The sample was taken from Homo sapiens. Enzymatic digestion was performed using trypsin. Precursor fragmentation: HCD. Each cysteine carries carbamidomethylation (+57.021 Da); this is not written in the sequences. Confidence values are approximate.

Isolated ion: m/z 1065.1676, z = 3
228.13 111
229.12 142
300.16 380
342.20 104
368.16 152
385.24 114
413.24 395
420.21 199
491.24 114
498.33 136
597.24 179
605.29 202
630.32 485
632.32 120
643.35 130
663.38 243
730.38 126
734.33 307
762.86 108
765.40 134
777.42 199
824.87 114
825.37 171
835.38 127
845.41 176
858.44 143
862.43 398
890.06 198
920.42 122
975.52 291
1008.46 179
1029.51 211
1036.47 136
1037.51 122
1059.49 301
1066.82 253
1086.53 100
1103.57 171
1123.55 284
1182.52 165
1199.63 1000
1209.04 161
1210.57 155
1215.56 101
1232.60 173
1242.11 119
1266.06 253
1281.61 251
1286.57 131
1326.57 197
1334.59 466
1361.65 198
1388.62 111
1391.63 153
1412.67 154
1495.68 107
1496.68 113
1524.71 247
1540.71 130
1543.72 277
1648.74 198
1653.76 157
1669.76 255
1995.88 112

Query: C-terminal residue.
Lysine, written K.

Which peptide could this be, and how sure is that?
1) LGELIHNSCVSAMQEYEEQLKENASEGK (prob. 0.99)

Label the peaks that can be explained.
b(3) 300.16, a(4) 385.24, b(4) 413.24, y(4) 420.21, y(5) 491.24, y(6) 605.29, b(12)-H2O^2 632.32, b(6) 663.38, y(7) 734.33, y(13)^2 762.86, b(7) 777.42, b(15)^2 835.38, y(8) 862.43, y(9) 975.52, y(26)^3 1008.46, p-NH3^3 1059.49, y(10)-NH3 1086.53, y(10) 1103.57, b(10) 1123.55, y(21)^2 1209.04, b(11) 1210.57, y(11) 1232.60, y(22)^2 1266.06, b(12) 1281.61, b(22)-NH3^2 1286.57, y(23)^2 1334.59, y(12) 1361.65, b(13) 1412.67, b(26)^2 1495.68, y(13) 1524.71, b(14) 1540.71, y(14) 1653.76, b(15) 1669.76